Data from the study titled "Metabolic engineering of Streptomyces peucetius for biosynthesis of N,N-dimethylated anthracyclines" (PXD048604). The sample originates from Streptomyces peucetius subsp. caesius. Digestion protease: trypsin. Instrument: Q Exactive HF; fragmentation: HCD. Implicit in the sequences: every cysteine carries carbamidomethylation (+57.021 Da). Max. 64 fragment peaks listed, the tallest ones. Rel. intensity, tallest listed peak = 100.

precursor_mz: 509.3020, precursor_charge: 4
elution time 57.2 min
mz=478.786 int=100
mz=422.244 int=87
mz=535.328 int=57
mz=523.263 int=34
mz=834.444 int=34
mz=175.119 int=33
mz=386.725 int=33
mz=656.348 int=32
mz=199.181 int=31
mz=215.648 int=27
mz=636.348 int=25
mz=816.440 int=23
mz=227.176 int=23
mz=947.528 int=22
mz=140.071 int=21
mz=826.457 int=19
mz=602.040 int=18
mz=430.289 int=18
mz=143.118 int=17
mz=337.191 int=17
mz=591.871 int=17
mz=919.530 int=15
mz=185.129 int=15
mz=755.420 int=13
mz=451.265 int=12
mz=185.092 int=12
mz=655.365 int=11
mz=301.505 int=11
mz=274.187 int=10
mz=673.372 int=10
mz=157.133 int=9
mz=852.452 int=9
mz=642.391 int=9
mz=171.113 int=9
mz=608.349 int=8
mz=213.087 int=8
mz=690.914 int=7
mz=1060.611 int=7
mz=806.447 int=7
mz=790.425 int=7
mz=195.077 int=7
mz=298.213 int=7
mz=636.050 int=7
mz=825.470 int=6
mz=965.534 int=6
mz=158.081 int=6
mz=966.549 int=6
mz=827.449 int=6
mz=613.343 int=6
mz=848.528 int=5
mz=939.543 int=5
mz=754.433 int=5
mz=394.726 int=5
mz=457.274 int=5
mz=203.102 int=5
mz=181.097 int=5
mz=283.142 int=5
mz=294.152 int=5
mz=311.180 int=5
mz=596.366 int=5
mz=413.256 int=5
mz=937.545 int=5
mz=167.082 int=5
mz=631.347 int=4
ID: ETGPRLPTLLLAVGADRVR 99%
Elemental formula: C89H156N28O26
Calculated mass: 2033.1746 Da
Cleavages seen: 12 of 18
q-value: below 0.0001
Precursor neutral mass: 2033.179 Da
Explained peaks: 175.119 [y1] | 274.187 [y2] | 430.289 [y3] | 215.648 [y3²⁺] | 673.372 [y6] | 337.191 [y6²⁺] | 386.725 [y7²⁺] | 422.244 [y8²⁺] | 478.786 [y9²⁺] | 535.328 [y10²⁺] | 591.871 [y11²⁺] | 642.391 [y12²⁺] | 690.914 [y13²⁺] | 602.040 [y17³⁺] | 852.452 [b8] | 965.534 [b9] | 596.366 [b11²⁺] | 413.256 [y3-NH3] | 655.365 [y6-H2O] | 656.348 [y6-NH3] | 754.433 [y7-H2O] | 755.420 [y7-NH3] | 825.470 [y8-H2O] | 826.457 [y8-NH3] | 939.543 [y9-NH3] | 213.087 [b2-H2O] | 523.263 [b5-H2O] | 636.348 [b6-H2O] | 834.444 [b8-H2O] | 947.528 [b9-H2O] | 1060.611 [b10-H2O] | 203.102 [a2] | 937.545 [a9] | 143.118 [int(AV-CO)] | 157.133 [int(LA-CO)] | 171.113 [int(AV)] | 185.129 [int(LA)] | 199.181 [int(LL-CO)] | 227.176 [int(LL)] | 298.213 [int(LLA)]